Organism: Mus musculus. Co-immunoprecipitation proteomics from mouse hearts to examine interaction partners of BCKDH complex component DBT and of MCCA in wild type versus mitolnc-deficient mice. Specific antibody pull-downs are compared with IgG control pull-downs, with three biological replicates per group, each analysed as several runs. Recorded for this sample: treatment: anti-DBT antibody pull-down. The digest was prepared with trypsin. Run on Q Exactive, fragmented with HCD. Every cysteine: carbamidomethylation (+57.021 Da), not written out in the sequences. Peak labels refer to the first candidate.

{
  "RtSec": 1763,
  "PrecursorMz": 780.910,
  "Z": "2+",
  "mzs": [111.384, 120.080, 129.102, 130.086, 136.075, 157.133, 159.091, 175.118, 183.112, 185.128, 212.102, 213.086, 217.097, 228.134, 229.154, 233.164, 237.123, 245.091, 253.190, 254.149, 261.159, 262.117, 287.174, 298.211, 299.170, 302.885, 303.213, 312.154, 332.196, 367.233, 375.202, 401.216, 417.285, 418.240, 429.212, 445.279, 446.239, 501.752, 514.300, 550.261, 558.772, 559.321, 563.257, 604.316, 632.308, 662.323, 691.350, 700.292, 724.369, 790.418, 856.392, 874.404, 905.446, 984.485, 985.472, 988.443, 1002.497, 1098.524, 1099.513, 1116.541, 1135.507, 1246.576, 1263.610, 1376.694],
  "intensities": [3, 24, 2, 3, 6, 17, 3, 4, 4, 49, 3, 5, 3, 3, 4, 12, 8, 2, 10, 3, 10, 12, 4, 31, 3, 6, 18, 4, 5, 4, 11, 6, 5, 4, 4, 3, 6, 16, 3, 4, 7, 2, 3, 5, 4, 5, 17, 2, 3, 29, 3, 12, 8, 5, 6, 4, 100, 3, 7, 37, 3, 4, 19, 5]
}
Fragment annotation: 303.213 y2; 418.240 y3; 604.316 y4; 691.350 y5; 790.418 y6; 905.446 y7; 1002.497 y8; 501.752 y8^2+; 1116.541 y9; 558.772 y9^2+; 1263.610 y10; 632.308 y10^2+; 1376.694 y11; 724.369 y12^2+; 185.128 b2; 298.211 b3; 445.279 b4; 559.321 b5; 129.102 y1-H2O; 130.086 y1-NH3; 401.216 y3-NH3; 984.485 y8-H2O; 985.472 y8-NH3; 1098.524 y9-H2O; 1099.513 y9-NH3; 550.261 y9-NH3^2+; 1246.576 y10-NH3; 157.133 a2; 417.285 a4; 212.102 int(NP); 213.086 int(PD); 233.164 int(LF-CO); 261.159 int(LF); 262.117 int(FN); 312.154 int(PDV); 332.196 int(ALF); 375.202 int(LFN); 446.239 int(ALFN); 700.292 int(PDVSWD); 120.080 imm(F); 159.091 imm(W)
Match: LALFNPDVSWDRK
Estimated probability: 99%
Other contenders: -
Modifications: none
Molecular formula: C72H109N19O20
Calculated mass: 1559.8096 Da
Bond coverage: 11 of 12
Observed mass: 1559.805 Da
Residues whose order the peaks leave open: R12-K13